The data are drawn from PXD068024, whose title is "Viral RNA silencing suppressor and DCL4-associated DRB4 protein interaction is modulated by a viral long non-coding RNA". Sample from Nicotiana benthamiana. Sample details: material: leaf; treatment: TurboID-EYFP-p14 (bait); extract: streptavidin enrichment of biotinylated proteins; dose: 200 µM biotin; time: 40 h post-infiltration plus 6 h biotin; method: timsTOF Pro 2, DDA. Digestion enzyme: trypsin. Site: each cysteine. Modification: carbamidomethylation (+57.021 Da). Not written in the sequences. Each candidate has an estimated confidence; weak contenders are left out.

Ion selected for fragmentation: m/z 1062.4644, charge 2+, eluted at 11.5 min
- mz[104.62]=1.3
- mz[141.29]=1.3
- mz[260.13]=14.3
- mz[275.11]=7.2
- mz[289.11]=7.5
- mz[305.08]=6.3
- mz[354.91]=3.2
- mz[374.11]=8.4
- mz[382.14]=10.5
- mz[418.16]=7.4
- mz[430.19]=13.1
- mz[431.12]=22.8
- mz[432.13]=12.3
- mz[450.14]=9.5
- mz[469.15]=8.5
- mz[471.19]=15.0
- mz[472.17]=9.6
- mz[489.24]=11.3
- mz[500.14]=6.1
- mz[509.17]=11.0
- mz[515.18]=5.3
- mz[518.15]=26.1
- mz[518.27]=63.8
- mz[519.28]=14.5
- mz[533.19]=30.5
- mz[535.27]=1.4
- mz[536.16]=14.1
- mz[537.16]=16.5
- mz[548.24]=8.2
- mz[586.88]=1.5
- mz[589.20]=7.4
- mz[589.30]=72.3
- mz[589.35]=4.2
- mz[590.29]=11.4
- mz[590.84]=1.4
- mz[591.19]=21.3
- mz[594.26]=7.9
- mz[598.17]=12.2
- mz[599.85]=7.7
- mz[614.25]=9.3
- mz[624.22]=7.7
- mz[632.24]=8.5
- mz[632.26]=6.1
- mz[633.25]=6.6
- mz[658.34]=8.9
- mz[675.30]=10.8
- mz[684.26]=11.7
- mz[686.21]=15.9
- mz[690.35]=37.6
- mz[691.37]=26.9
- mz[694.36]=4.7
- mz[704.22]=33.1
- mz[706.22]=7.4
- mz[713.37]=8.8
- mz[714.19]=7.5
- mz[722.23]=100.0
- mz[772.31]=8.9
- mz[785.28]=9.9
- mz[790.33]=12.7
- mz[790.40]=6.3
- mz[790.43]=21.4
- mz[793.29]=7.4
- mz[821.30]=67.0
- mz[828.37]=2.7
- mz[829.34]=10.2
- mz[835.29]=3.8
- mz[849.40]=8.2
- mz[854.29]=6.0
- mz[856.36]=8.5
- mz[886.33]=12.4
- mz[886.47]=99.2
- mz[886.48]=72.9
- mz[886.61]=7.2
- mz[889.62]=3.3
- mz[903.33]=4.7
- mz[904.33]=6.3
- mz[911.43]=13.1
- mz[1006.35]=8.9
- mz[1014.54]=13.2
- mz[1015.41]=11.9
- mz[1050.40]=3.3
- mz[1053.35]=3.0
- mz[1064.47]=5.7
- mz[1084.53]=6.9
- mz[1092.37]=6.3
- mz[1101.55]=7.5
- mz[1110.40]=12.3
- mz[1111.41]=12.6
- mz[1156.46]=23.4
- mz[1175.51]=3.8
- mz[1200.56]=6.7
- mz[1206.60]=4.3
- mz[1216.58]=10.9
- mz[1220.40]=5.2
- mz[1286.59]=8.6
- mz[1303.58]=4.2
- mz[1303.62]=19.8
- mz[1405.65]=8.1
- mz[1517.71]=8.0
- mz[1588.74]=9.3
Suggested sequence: [+42.0106]-M[+15.9949]DSGSADVSDSQPVTASNAAR (99%)
Mods: acetylation on the N-terminus and oxidation on M1; Formula: C82H134N26O38S; Calculated monoisotopic mass: 2122.9073 Da; Explained intensity: 46%; Bond coverage: 12 of 20; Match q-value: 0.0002; Precursor neutral mass: 2122.914 Da; Residues whose order the peaks leave open: M1-D2, S3-S5, P13-V14, S17-R21
Peak annotations: {"b(2)": 305.08, "b(4)-H2O": 431.12, "b(5)-CH4SO": 472.17, "b(5)-H2O": 518.15, "y(5)": 518.27, "b(5)": 536.16, "b(6)-H2O": 589.20, "y(6)": 589.30, "y(7)": 690.35, "b(7)-H2O": 704.22, "b(7)": 722.23, "b(8)": 821.30, "y(9)": 886.48, "y(10)": 1014.54, "y(11)-NH3": 1084.53, "b(11)-H2O": 1092.37, "y(11)": 1101.55, "b(11)": 1110.40, "b(11) 13C": 1111.41, "y(12)": 1216.58, "y(13)-NH3": 1286.59, "y(13)": 1303.62, "y(15)": 1517.71, "y(16)": 1588.74}